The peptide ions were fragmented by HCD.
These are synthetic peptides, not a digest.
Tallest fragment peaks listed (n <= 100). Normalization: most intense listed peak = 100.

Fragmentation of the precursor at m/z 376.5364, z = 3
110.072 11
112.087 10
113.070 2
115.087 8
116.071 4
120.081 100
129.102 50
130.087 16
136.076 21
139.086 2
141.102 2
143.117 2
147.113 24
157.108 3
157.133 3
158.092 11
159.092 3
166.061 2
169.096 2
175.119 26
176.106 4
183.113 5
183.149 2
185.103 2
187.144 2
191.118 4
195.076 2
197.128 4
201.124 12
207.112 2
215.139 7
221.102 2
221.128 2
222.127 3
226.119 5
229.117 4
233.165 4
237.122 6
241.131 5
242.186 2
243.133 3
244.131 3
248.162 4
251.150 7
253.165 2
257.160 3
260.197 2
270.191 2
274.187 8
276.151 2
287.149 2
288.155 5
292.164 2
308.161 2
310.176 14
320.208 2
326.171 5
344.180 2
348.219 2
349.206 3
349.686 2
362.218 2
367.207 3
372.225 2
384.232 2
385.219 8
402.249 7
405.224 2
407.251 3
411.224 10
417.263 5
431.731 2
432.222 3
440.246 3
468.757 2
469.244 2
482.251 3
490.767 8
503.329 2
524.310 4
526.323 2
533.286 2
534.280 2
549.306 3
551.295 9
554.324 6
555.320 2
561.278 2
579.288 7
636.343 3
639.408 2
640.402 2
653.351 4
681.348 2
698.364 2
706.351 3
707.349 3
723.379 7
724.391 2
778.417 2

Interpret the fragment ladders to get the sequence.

Neutral precursor mass: 1126.587 Da, from m/z 376.5364 at charge 3+.

Reading from the C-terminal end, the y series starts at water plus a proton (19.018):
y1 175.119: +156.101 = R
y2 274.187: +99.068 = V
y3 402.249: +128.062 = Q
y5 636.343: +234.094 = a gap that could be A + Y, or F + S, or H + P
y6 723.379: +87.036 = S
Gap between the last y ion and the whole peptide (MH+): 404.22 = a gap, not read here

b series read N-terminus first; origin at a proton (1.007):
b 405.224: +404.217 = a gap, not read here
b 579.288: +174.064 = possibly S + S

b 579.288 plus y 636.343 differs from the neutral mass plus two protons by 87.03 = S
b 579.288 plus y 402.249 differs from the neutral mass plus two protons by 147.06 = F

Sequence with mass gaps: [404.217 Da]SSFQVR.

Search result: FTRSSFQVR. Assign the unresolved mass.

404.217 = FTR (calculated 404.217)
Whole peptide: calculated 1126.588 Da, measured 1126.587.

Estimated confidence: almost certain
Fragment annotation:
112.087 → Imm-R-NH3
120.081 → Imm-F
157.108 → y1-H2O
158.092 → y1-NH3
175.119 → y1
221.128 → a2
257.160 → y2-NH3
274.187 → y2
385.219 → y3-NH3
402.249 → y3
405.224 → b3
431.731 → y7-NH3++
432.222 → internal TRSS
440.246 → y7++
482.251 → y8-NH3++
490.767 → y8++
551.295 → a5
561.278 → b5-H2O
579.288 → b5
636.343 → y5
706.351 → y6-NH3
723.379 → y6